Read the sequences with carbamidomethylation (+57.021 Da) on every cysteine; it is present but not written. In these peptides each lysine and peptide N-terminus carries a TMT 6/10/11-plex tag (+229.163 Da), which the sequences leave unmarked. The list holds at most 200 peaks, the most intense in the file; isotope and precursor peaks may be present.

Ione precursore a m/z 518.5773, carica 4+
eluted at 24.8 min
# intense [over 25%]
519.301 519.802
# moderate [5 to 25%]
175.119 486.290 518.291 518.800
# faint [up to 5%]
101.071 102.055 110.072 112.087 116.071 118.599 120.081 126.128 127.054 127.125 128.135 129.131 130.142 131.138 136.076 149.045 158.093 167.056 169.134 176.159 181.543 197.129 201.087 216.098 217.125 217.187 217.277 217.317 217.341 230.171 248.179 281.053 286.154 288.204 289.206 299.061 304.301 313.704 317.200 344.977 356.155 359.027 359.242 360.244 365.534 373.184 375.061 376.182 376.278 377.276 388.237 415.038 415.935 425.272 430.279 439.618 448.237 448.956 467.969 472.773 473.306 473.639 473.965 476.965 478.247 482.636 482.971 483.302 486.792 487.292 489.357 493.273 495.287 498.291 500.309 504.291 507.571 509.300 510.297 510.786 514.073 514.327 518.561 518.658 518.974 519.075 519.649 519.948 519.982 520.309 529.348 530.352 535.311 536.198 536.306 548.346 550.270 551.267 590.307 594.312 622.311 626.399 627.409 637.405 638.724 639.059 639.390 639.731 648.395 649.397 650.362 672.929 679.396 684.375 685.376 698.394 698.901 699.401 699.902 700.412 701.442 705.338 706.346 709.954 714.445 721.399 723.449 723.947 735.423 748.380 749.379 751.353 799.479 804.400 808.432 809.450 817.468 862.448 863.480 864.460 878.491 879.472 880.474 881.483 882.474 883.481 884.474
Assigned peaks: Imm-E (102.055) | Imm-R-17 (112.087) | reporter ion (126.128) | reporter ion (127.125) | reporter ion (128.135) | reporter ion (129.131) | reporter ion (130.142) | reporter ion (131.138) | y1-17 (158.093) | y1 (175.119) | whole tag (230.171) | y2 (288.204) | y2+i (289.206) | y6^2 (313.704) | y3 (359.242) | b5^3 (425.272) | y4 (430.279) | b6^3 (448.956) | b7^3 (482.636) | b7^3+i (482.971) | b7^3+2i (483.302) | parent-18^4 (514.073) | parent-18^4+i (514.327) | y5 (529.348) | y5+i (530.352) | y6 (626.399) | y6+i (627.409) | b5^2 (637.405) | b6^2 (672.929) | b7-18^2 (714.445) | b7^2 (723.449) | b7^2+i (723.947)
Potential peptides:
#1 KKAEEATPVAALR - almost certain
Formula: C84[13C]12H166N21[15N]3O25
Monoisotopic mass: 2070.2770 Da
Precursor mass error: +1.5 ppm
Intensity explained: 18%
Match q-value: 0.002
Measured neutral mass: 2070.280 Da
Stretches of unproven order: K1-E5

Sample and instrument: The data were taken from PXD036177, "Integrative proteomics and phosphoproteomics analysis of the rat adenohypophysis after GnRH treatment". Source organism: Rattus norvegicus. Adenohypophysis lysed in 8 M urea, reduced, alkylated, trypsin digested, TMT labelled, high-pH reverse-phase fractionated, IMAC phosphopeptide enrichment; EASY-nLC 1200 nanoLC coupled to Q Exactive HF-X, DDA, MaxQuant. Recorded for this sample: material: adenohypophysis; multiplexed conditions: negative control and GnRH (gonadorelin) treated. The proteins were cleaved with trypsin. Fragmentation: HCD.